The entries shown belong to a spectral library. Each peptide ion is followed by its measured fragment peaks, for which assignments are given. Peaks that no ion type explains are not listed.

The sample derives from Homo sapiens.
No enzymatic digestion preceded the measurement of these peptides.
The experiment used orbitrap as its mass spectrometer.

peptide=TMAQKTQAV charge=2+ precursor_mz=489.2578
74.0609 : 11 [a1], 84.0452 : 5 [imm Q-NH3], 84.0816 : 5 [imm K-NH3], 101.0716 : 7 [imm Q], 104.0534 : 6 [imm M], 118.0867 : 13 [y1], 189.1238 : 10 [y2], 200.1033 : 10 [internal-AQ]
205.1009 : 100 [a2], 230.1140 : 6 [internal-TQ], 233.0958 : 38 [b2], 299.1722 : 2 [y3-H2O], 301.1503 : 5 [internal-TQA], 304.1326 : 5 [b3], 328.1983 : 7 [internal-AQK], 358.2087 : 3 [internal-QKT]
418.2307 : 2 [y4], 429.2464 : 15 [internal-AQKT], 432.1916 : 1 [b4], 529.3011 : 1 [y5-NH3], 546.3260 : 22 [y5], 656.3764 : 2 [y6-H2O], 657.3588 : 5 [y6-NH3], 674.3856 : 8 [y6]
727.4123 : 1 [y7-H2O], 728.3984 : 3 [y7-NH3], 745.4217 : 48 [y7]
Match probability: 99%